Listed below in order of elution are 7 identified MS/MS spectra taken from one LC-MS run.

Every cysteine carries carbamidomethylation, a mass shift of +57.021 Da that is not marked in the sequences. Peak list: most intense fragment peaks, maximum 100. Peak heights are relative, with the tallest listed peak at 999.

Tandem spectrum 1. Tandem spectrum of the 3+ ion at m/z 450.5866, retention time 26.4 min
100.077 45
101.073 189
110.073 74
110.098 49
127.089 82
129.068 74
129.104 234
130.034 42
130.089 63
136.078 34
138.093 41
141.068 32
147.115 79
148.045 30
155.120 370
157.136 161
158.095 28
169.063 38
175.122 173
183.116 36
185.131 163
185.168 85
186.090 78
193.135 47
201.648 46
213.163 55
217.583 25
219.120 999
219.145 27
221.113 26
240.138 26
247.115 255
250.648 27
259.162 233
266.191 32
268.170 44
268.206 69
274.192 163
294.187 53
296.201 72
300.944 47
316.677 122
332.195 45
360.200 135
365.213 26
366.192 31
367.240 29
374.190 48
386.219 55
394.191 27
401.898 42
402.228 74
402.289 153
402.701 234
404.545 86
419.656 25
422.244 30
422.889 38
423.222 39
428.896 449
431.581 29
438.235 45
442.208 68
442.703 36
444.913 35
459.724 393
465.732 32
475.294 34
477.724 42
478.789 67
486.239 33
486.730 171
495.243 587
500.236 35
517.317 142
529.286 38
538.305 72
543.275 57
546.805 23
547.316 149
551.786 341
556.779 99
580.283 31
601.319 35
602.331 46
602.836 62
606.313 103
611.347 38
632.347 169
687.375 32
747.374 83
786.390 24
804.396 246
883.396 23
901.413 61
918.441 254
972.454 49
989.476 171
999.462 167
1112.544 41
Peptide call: GAQHLRPDLSQK
Conf.: fairly high
Peak labels: y1 147.115; y2++ 138.093; y4 475.294; y6 687.375; y7++ 422.244; y8++ 478.789; y9++ 547.316; y9+++ 365.213; y10++ 611.347; y11+++ 431.581; b2 129.068; b4 394.191; b6++ 332.195; b8++ 438.235; b11++ 602.331; y1-H2O 129.104; y1-NH3 130.089; y9-H2O++ 538.305; y10-NH3++ 602.836; b10-H2O++ 529.286; a2 101.073; a4 366.192; p-NH3+++ 444.913; imm. H 110.073
Likely co-fragmented peptide: M[+15.9949]VIANGDDDKVR, charge 3, m/z 450.23; its peaks: y1 175.122; b2 247.115; y2 274.192; b3 360.200; y3 402.289; y4 517.317; y5 632.347; y6 747.374; y7 804.396; y8 918.441; y9 989.476

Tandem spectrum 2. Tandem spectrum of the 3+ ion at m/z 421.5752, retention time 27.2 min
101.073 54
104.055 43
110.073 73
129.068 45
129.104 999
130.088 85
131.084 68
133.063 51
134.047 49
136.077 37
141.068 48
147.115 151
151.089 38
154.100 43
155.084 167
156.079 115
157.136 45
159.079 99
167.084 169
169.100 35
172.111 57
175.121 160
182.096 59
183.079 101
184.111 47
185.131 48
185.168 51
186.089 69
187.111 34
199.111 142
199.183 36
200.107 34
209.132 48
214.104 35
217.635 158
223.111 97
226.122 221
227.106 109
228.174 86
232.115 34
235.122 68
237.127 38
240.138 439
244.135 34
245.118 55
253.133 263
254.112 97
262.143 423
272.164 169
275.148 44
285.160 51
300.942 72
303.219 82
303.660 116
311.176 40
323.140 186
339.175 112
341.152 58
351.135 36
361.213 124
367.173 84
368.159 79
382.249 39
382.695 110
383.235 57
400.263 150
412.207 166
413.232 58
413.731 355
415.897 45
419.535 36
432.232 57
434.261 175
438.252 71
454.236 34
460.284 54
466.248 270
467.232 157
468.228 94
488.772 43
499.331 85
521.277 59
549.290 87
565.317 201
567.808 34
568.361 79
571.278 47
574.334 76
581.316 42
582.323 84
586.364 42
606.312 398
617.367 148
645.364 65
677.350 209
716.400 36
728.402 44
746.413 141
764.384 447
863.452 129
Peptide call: KSALVSAGDMKR
Conf.: high
Peak labels: y1 175.121; y2 303.219; y3 434.261; y3++ 217.635; y4 549.290; y4++ 275.148; y5 606.312; y5++ 303.660; y6 677.350; y6++ 339.175; y7 764.384; y7++ 382.695; y8 863.452; y8++ 432.232; y9++ 488.772; y11++ 567.808; b4 400.263; b5 499.331; b6 586.364; b2-NH3 199.111; b4-H2O 382.249; b4-NH3 383.235; p-NH3+++ 415.897; int SAL 272.164; imm. M 104.055

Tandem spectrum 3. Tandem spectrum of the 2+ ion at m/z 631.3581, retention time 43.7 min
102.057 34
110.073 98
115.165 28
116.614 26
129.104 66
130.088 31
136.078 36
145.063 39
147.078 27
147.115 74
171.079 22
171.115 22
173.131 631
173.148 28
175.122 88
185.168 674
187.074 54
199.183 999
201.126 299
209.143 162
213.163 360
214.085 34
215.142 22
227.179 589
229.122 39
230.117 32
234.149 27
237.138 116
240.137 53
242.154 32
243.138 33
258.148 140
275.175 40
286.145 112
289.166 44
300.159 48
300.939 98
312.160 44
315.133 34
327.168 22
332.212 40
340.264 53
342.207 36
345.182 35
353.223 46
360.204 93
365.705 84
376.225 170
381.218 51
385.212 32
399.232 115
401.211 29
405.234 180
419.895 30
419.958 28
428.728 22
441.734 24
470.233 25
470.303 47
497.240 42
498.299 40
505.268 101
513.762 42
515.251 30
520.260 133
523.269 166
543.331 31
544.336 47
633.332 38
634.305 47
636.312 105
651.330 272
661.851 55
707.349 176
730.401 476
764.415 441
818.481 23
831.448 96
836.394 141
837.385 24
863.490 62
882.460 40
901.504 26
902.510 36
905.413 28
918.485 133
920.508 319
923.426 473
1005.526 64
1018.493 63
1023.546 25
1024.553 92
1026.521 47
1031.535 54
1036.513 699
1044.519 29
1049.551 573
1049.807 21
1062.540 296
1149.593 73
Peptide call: LVEGVIQYANR
Conf.: high
Peak labels: y1 175.122; y2 289.166; y3 360.204; y4 523.269; y5 651.330; y6 764.415; y7 863.490; y8 920.508; y9 1049.551; b2 213.163; b3 342.207; b4 399.232; b5 498.299; b8 902.510; y5-NH3 634.305; y9-H2O 1031.535; b4-H2O 381.218; a2 185.168; a5 470.303; int VEG 286.145; int VEGV 385.212; imm. E 102.057; imm. Y 136.078

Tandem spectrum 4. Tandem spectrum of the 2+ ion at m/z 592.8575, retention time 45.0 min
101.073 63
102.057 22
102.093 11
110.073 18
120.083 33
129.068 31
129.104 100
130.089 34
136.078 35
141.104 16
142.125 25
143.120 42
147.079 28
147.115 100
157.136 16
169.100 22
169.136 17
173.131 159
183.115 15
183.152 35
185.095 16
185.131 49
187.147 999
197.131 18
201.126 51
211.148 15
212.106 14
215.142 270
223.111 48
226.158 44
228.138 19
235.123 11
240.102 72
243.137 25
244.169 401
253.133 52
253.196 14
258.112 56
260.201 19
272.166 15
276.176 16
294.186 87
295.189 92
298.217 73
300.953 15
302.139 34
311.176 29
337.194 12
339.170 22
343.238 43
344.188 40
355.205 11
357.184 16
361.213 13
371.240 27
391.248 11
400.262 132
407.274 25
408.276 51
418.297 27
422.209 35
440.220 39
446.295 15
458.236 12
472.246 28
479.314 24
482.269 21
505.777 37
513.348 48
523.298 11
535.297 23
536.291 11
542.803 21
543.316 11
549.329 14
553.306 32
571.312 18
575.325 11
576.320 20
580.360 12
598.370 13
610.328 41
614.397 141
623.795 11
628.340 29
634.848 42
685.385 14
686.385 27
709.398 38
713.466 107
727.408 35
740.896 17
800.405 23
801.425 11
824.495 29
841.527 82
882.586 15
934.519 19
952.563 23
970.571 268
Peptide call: TIEQVTIGVPK
Conf.: high
Peak labels: y1 147.115; y2 244.169; y3 343.238; y4 400.262; y5 513.348; y6 614.397; y7 713.466; y8 841.527; y9 970.571; b2 215.142; b3 344.188; b4 472.246; b5 571.312; y1-H2O 129.104; y1-NH3 130.089; y2-H2O 226.158; y8-NH3 824.495; y9-H2O 952.563; b2-H2O 197.131; b5-H2O 553.306; a2 187.147; int VT-CO 173.131; int VT-H2O 183.115; int VT 201.126; int QV 228.138; int EQ-H2O 240.102; int IE 243.137; int EQ 258.112; int TIG 272.166; int EQV-H2O 339.170; int EQV 357.184; imm. Q 101.073; imm. E 102.057

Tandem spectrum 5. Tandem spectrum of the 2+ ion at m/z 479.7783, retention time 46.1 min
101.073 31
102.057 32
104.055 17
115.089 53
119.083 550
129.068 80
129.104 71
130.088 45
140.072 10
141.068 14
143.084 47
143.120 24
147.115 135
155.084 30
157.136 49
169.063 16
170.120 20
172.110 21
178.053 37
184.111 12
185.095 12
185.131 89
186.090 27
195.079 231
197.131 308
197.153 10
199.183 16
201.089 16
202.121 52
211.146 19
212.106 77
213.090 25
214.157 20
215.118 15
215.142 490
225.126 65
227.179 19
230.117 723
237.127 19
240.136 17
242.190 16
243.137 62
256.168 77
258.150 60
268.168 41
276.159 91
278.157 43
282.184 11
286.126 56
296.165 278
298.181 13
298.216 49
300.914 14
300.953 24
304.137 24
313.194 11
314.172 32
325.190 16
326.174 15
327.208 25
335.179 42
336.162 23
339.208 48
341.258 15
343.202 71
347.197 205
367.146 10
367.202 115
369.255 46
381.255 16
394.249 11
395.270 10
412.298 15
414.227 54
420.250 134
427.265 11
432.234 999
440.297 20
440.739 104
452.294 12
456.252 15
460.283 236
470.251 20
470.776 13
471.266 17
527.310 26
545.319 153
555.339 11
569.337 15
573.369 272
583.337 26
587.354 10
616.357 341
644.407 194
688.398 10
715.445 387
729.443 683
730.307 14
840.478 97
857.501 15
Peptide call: TQLALPGMK
Conf.: high
Peak labels: y1 147.115; y2 278.157; y3 335.179; y4 432.234; y5 545.319; y6 616.357; y7 729.443; y8 857.501; b2 230.117; b3 343.202; y1-H2O 129.104; y1-NH3 130.088; y8-NH3 840.478; b2-H2O 212.106; b2-NH3 213.090; b3-H2O 325.190; b3-NH3 326.174; a2 202.121; p-H2O++ 470.776; p-NH3++ 471.266; int PG 155.084; int LA-CO 157.136; int LA 185.131; int LP 211.146; int LPG 268.168; int ALP 282.184; int PGM 286.126; int LAL 298.216; int QLA 313.194; int ALPG 339.208; int LALP 395.270; imm. Q 101.073; imm. M 104.055
Likely co-fragmented peptide: EIAALLAEK, charge 2, m/z 479.29; its peaks: b2 243.137; y2 276.159; y3 347.197; y4 460.283; y5 573.369; y6 644.407; y7 715.445

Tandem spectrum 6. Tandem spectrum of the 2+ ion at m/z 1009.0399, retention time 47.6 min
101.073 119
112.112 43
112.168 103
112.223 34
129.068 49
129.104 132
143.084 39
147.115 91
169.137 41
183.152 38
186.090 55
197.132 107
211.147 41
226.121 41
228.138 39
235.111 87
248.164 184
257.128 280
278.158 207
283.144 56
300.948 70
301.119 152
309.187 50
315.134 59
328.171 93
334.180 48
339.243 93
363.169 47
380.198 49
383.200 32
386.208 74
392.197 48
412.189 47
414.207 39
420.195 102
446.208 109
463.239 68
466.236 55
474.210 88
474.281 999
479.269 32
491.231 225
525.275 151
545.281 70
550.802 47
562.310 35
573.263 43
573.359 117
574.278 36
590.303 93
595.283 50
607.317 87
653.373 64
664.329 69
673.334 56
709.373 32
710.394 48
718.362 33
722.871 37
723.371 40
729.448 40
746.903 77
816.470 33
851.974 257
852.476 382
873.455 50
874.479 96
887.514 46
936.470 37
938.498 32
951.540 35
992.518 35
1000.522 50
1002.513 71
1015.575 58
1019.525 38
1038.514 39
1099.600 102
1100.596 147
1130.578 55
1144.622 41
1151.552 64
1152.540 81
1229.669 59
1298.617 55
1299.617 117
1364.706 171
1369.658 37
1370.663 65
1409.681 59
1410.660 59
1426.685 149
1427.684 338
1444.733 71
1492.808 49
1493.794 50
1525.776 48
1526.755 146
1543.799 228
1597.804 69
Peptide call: AAGDPIKGYEGAASGVVPVMK
Conf.: high
Peak labels: y1 147.115; y2 278.158; y4 474.281; y7 729.448; y8 816.470; y9 887.514; y11 1015.575; y12 1144.622; y14 1364.706; y15 1492.808; y15++ 746.903; y17++ 851.974; b2 143.084; b4 315.134; b5 412.189; b6 525.275; b7 653.373; b8 710.394; b9 873.455; b10 1002.513; b15++ 673.334; b16 1444.733; b16++ 722.871; b17 1543.799; y1-H2O 129.104; b15-H2O++ 664.329; b17-H2O 1525.776; p-NH3++ 1000.522; int AG-CO 101.073; int AG 129.068; int VP-CO 169.137; int PI-CO 183.152; int VP 197.132; int PI 211.147; int PIK 339.243; int GDPI 383.200; b16++ 13C 723.371; y17++ 13C 852.476

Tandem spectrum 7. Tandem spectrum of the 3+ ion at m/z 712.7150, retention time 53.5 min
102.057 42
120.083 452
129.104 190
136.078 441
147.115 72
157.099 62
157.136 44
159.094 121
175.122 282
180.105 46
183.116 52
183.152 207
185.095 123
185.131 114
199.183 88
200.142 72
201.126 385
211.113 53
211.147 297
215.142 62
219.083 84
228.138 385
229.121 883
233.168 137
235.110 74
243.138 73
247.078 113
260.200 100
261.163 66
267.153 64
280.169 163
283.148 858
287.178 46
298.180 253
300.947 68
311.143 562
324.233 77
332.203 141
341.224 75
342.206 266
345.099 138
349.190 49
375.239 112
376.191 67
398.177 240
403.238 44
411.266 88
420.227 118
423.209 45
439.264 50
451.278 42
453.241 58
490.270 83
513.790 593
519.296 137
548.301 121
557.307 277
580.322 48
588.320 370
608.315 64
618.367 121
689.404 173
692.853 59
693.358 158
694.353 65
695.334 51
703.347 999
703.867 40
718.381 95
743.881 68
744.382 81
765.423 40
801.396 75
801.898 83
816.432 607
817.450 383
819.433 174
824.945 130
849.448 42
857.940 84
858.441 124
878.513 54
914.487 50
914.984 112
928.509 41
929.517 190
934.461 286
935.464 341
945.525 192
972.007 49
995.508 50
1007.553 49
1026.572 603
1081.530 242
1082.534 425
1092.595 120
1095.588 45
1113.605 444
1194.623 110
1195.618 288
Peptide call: DMIKPGVTTWEIDKFVEK
Conf.: fairly high
Peak labels: y1 147.115; y6 765.423; y7 878.513; y8 1007.553; y14++ 824.945; y16++ 945.525; b2 247.078; b13++ 743.881; b17++ 995.508; y1-H2O 129.104; y9-H2O++ 588.320; y14-NH3++ 816.432; a2 219.083; imm. E 102.057; imm. F 120.083; imm. W 159.094; b13++ 13C 744.382
Likely co-fragmented peptide: VELFDTEVDSLR, charge 2, m/z 711.87; its peaks: y1 175.122; b2 229.121; b3 342.206; y3 375.239; y4 490.270; y6 718.381; y7 819.433; y8 934.461; y9 1081.530; y10 1194.623

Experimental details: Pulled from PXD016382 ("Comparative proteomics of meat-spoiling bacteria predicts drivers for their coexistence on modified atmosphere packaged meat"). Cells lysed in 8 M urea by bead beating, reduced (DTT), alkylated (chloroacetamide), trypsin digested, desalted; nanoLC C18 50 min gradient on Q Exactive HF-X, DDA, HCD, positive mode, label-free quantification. Conditions of this sample: material: bacterial cells; medium: meat simulation medium; time: exponential growth phase. Protease for the digest: trypsin. Recorded with HCD fragmentation (instrument: Q Exactive HF-X).